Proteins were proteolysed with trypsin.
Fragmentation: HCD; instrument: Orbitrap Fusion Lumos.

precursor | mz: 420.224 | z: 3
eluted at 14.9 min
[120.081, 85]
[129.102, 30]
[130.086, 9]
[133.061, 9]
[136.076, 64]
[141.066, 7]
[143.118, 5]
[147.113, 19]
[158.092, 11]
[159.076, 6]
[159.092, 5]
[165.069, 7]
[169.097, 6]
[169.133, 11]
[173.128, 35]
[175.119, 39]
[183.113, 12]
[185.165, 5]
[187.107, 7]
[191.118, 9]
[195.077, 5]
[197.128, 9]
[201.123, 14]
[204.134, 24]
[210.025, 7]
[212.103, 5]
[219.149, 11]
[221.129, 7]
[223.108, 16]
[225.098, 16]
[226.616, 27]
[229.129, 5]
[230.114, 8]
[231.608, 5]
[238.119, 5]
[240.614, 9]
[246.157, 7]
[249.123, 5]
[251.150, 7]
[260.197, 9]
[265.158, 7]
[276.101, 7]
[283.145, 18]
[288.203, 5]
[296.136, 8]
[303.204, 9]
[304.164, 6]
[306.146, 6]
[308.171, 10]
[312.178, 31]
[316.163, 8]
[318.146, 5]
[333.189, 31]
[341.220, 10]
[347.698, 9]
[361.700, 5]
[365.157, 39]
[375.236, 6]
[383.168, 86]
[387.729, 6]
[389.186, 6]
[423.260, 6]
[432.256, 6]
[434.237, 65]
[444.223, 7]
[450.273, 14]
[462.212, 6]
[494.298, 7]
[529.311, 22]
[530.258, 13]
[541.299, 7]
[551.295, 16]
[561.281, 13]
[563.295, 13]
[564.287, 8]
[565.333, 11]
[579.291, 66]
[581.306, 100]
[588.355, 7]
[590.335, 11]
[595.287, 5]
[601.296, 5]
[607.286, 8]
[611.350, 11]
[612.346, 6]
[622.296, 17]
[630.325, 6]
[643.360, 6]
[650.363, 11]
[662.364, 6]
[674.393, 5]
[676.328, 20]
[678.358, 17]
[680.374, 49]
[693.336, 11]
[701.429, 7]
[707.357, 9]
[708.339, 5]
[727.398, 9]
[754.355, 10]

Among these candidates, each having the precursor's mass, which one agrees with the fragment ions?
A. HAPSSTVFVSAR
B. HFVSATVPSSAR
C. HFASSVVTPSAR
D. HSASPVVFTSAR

The peptide is HSASPVVFTSAR (D). Matched b and y ions per candidate: 5 for A, 3 for B, 3 for C and 12 for D.

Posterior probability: 99%
Fragment ions:
175.119  y1 +R
246.157  y2 +A
333.189  y3 +S
434.237  y4 +T
581.306  y5 +F
680.374  y6 +V
225.098  b2 +HS
296.136  b3 +A
383.168  b4 +S
240.614  b5(2+) +P
579.291  b6 +V
678.358  b7 +V
158.092  y1-NH3
229.129  y2-NH3
316.163  y3-NH3
563.295  y5-H2O
662.364  y6-H2O
365.157  b4-H2O
462.212  b5-H2O
231.608  b5-H2O(2+)
561.281  b6-H2O
551.295  a6
650.363  a7
141.066  internal SA-H2O
159.076  internal SA
169.133  internal PV-CO
197.128  internal PV
221.129  internal FT-CO
249.123  internal FT
120.081  F immonium